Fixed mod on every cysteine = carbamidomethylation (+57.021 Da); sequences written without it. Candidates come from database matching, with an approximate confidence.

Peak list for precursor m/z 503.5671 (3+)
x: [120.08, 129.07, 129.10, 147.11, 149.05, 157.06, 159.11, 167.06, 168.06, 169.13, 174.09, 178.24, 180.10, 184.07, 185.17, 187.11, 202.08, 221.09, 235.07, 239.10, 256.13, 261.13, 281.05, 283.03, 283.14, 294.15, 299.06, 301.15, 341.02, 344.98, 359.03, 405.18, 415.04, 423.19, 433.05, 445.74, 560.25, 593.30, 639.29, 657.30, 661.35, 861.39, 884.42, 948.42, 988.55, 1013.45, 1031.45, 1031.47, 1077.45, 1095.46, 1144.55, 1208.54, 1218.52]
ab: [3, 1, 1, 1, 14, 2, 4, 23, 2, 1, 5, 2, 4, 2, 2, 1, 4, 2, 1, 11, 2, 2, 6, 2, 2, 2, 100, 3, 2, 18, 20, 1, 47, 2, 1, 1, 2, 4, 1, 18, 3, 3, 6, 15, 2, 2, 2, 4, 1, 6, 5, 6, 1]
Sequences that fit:
1. NSVLM(+15.99)SGFPHEM(+15.99)K: 65%
2. NSVIM(+15.99)SGFPHEM(+15.99)K: 35%
The I/L forms fit the peaks equally well.
Peak labels (best match):
120.08	imm. F
129.10	y_1-H2O
147.11	y_1
174.09	a_2
184.07	b_2-H2O
202.08	b_2
283.14	b_3-H2O
294.15	y_2
301.15	b_3
405.18	y_3-H2O
423.19	y_3
560.25	y_4
593.30	y_5-CH4SO
639.29	y_5-H2O
657.30	y_5
861.39	y_7
884.42	y_8-CH4SO
948.42	y_8
1031.47	y_9-CH4SO
1077.45	y_9-H2O
1095.46	y_9
1144.55	y_10-CH4SO
1208.54	y_10

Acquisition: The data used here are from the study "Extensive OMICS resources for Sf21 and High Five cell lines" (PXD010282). Organisms in this study: Spodoptera frugiperda and Trichoplusia ni. The sample: strain: High Five; material: cells; extract: tryptic peptides, high pH reversed-phase prefractionated; method: MaxQuant Andromeda peak list, HCD FTMS. Cleavage enzyme: trypsin. Where isotope peaks gave a fragment's charge, it was converted to its singly charged m/z.